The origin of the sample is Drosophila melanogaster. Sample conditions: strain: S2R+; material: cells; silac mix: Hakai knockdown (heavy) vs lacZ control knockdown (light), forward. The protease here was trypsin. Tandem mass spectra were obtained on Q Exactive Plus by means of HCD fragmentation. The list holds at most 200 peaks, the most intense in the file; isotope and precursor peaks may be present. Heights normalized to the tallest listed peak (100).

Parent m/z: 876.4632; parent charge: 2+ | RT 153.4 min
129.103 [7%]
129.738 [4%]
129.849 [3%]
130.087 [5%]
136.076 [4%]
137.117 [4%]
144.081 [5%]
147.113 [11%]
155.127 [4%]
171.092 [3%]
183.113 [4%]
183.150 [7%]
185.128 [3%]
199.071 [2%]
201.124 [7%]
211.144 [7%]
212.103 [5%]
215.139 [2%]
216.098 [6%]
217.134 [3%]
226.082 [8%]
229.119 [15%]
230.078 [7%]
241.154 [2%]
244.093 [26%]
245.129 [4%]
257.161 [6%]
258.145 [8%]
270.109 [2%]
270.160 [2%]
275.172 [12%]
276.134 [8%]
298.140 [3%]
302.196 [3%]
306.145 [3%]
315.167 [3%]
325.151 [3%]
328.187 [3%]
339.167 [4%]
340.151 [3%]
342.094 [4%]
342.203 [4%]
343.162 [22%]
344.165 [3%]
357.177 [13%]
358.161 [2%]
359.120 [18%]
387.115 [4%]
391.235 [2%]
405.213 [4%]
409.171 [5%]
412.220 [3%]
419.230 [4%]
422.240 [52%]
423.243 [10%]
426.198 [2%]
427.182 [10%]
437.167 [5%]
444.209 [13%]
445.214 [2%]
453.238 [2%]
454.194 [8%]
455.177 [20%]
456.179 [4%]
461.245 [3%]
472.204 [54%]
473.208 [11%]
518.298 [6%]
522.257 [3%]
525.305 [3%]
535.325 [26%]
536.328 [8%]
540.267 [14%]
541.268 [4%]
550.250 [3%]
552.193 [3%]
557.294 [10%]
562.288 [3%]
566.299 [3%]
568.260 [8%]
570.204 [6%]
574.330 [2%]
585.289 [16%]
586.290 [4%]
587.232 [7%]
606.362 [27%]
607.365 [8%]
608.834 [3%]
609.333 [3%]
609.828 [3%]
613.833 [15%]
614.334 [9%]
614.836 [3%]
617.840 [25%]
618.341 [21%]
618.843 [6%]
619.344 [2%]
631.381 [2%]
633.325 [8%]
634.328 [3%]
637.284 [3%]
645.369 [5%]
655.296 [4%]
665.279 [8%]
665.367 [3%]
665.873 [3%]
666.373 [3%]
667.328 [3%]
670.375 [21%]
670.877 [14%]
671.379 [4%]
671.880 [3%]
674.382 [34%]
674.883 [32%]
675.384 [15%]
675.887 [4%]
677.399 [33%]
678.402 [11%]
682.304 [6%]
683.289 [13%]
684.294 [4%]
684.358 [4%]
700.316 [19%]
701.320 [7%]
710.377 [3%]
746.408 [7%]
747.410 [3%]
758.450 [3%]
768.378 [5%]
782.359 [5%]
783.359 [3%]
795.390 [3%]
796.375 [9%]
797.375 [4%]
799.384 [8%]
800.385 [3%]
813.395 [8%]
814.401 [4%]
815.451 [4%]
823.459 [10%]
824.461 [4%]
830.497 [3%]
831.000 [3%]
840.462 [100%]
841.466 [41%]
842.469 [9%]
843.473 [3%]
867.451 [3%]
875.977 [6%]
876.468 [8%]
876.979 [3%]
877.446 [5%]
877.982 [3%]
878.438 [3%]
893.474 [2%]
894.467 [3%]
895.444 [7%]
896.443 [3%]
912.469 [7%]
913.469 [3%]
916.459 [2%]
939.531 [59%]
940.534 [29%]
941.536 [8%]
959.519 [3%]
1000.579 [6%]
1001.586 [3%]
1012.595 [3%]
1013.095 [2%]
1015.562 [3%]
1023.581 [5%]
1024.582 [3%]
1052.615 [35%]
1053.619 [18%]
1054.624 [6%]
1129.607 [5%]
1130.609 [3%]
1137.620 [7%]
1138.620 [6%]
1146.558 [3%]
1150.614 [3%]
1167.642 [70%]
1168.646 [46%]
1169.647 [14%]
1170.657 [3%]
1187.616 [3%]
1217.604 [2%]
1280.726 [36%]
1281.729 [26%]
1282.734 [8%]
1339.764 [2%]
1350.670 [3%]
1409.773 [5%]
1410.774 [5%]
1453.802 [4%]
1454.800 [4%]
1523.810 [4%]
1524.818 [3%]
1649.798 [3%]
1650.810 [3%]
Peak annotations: 840.46 y7, 1167.64 y10, 939.53 y8, 472.20 b4, 422.24 y3, 1168.65 y10 13C, 841.47 y7 13C, 1280.73 y11, 1052.62 y9, 677.40 y6, 940.53 y8 13C, 606.36 y5, 244.09 internal-NE, 535.33 y4, 1281.73 y11 13C, 343.16 b3, 455.18 b4-NH3, 700.32 b6, 1053.62 y9 13C, 359.12 internal-DNE, 585.29 b5, 229.12 b2, 1169.65 y10 13C2, 357.18 internal-NEL, 444.21 a4, 683.29 b6-NH3, 275.17 y2, 678.40 y6 13C, 473.21 b4 13C, 147.11 y1, 423.24 y3 13C, 557.29 a5, 842.47 y7 13C2, 796.38 b7-NH3, 276.13 internal-FQ, 536.33 y4 13C, 813.40 b7, 1282.73 y11 13C2, 258.15 y2-NH3, 607.37 y5 13C, 454.19 b4-H2O, 876.47 parent++, 568.26 b5-NH3, 226.08 internal-NE-H2O, 941.54 y8 13C2, 895.44 b8-NH3, 912.47 b8, 201.12 a2, 701.32 b6 13C, 129.10 y1-H2O, 230.08 internal-DN, 682.30 b6-H2O, 216.10 internal-NE-CO, 257.16 y2-H2O, 518.30 y4-NH3, 1054.62 y9 13C2, 130.09 y1-NH3, 1410.77 y12 13C, 1409.77 y12, 339.17 internal-NEL-H2O, 419.23 internal-YAAI, 797.38 b7-NH3 13C, 586.29 b5 13C, 814.40 b7 13C, 684.29 b6-NH3 13C, 456.18 b4-NH3 13C, 342.20 internal-LDL, 405.21 y3-NH3, 1523.81 y13, 136.08 immonium Y, 412.22 y7-NH3++, 328.19 internal-DLV, 913.47 b8 13C, 185.13 internal-AI, 1170.66 y10 13C3, 340.15 internal-ELD-H2O, 306.15 internal-YAA, 315.17 a3, 1524.82 y13 13C, 325.15 b3-H2O, 896.44 b8-NH3 13C, 795.39 b7-H2O, 843.47 y7 13C3, 344.17 b3 13C, 1150.61 y10-NH3, 1217.60 b11, 445.21 a4 13C, 358.16 internal-ELD
Proposed peptide: LDNELDLVYAAIFQK [99%]
Modifications: none
Calculated mass: 1750.9142 Da
Matched intensity: 67%
Bond coverage: 13 of 14
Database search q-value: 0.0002
Source protein: Signal recognition particle receptor subunit alpha homolog (SrpRalpha, Q9U5L1)
Neutral mass: 1750.912 Da
Order not fixed by the main ion series: L1-D2